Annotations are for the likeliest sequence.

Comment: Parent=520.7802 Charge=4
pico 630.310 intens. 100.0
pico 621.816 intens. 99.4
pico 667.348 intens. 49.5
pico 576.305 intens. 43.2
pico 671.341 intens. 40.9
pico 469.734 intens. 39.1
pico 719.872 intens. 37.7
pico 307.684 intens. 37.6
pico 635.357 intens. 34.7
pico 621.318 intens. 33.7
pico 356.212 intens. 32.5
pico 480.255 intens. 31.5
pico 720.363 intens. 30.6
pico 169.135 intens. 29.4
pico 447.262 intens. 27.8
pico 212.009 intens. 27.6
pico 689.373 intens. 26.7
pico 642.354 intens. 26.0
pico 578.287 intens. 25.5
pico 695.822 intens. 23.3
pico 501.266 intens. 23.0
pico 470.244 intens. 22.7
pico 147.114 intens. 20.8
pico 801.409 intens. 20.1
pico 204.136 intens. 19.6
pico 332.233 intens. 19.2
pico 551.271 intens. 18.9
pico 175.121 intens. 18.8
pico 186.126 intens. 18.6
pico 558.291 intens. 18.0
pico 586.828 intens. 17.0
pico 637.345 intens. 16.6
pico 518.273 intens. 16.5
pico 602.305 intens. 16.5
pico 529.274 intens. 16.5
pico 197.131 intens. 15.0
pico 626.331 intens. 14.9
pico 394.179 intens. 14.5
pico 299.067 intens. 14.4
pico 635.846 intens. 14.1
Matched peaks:
ion	m/z
y(1)	147.114
y(2)	204.136
y(10)(2+)	578.287
y(11)(2+)	621.816
y(13)(2+)	719.872
y(13)(3+)	480.255
b(5)	529.274
b(6)	642.354
b(13)(2+)	671.341
b(17)(3+)	626.331
y(2)-H2O	186.126
Best candidate: LDKDGIPVSSEAERHELGK
Estimated probability: 90%
Modified residues: none
Formula: C88H146N26O32
Intensity explained: 30%
Cleavages seen: 7 of 18
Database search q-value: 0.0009
Protein's organism: Homo sapiens
Order taken from the database: L1-G5, P7-V8, S10-E13, R14-L17
Likely also present: RGQTC(cam)VVHYTGMLEDGKK (4+), giving y(3) 332.233, y(4) 447.262, y(5) 576.305, b(7) 801.409

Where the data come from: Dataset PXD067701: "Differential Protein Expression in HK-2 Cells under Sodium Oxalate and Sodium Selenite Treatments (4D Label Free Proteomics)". The biological material was derived from Homo sapiens. Experimental condition: strain: HK-2; material: cells. Proteolytic enzyme: trypsin. Note that the data were acquired on Q Exactive with HCD fragmentation.